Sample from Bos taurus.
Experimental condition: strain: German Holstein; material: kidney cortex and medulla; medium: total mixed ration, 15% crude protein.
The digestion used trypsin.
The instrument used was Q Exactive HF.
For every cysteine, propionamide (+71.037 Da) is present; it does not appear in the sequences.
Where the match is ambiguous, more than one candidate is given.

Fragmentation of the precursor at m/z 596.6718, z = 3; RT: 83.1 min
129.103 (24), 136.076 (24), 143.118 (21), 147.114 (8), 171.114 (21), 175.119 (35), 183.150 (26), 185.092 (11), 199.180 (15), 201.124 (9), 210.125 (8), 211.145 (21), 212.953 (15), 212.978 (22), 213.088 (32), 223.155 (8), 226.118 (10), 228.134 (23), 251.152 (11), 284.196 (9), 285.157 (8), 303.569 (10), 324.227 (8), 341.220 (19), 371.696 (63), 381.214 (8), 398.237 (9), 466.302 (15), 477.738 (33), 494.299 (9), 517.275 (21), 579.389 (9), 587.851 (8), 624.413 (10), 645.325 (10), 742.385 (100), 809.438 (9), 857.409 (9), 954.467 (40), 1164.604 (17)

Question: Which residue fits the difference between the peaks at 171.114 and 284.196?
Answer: The separation is 113.082, consistent with leucine or isoleucine (L/I) at residue mass 113.084.

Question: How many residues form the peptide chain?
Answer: 16 amino acid residues.

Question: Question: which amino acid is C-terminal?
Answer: R = arginine.

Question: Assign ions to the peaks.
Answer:
175.12	y1 +R
517.28	y4 +NLD
645.33	y5 +Q
742.39	y6 +P
371.70	y6++
857.41	y7 +D
954.47	y8 +P
477.74	y8++
1164.60	y10 +PL
809.44	y14++
171.11	b2 +GL
284.20	b3 +L
398.24	b4 +N
624.41	b6 +LL
381.21	b4-NH3
494.30	b5-NH3
143.12	a2
183.15	int LP-CO
185.09	int PD-CO
211.15	int LP
213.09	int PD
226.12	int PQ
228.13	int LN
324.23	int LLP
341.22	int LLN

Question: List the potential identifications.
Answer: GLLNLLPLPDPQNLDR (confidence 99%)

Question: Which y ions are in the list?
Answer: y1, y4, y5, y6, y7, y8, y10 and y14.

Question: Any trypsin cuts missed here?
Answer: No site was missed.

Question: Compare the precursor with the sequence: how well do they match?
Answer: Theory gives m/z 596.6720; the error is then -0.3 ppm.